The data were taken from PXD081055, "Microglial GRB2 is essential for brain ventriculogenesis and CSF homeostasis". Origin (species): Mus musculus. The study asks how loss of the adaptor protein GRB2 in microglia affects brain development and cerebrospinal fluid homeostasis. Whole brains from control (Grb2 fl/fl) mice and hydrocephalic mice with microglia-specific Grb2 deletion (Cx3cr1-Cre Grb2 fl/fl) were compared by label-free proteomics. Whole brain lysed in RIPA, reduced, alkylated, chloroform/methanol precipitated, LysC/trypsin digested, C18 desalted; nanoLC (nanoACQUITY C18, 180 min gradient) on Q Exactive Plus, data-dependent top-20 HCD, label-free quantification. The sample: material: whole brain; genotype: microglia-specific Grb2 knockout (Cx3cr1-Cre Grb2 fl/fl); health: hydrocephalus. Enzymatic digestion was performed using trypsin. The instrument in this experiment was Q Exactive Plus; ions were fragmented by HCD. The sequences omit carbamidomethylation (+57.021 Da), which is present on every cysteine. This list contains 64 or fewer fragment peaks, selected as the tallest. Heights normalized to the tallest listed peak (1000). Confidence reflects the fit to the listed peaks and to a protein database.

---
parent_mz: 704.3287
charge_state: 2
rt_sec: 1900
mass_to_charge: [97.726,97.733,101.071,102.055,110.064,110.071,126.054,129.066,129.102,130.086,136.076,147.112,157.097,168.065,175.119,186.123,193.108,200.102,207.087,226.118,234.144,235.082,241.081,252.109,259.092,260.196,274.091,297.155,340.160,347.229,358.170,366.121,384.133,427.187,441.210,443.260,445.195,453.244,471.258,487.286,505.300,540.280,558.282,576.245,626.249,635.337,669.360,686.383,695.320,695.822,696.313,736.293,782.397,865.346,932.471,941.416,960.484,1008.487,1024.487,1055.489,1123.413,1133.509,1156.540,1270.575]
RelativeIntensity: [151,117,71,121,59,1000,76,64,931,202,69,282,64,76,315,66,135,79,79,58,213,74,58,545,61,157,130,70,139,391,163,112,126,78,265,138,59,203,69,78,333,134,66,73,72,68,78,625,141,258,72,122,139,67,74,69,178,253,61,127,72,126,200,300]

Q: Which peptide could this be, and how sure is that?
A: HNTGTDFSNSSIK - 99%

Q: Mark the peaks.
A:
110.071 Imm-H
129.102 y1-H2O
252.109 b2
347.229 y3
1270.575 y12
147.112 y1
695.822 prec-NH3++
130.086 y1-NH3
1156.540 y11
260.196 y2
695.320 prec-H2O++
782.397 y7
1055.489 y10
235.082 b2-NH3
626.249 b6
635.337 y6

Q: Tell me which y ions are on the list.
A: y1, y2, y3, y6, y7, y10, y11 and y12.

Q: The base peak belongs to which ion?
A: m/z 110.071: Imm-H, the immonium ion of histidine.

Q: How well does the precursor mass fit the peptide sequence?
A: A theoretical m/z of 704.3286 puts the error at +0.2 ppm.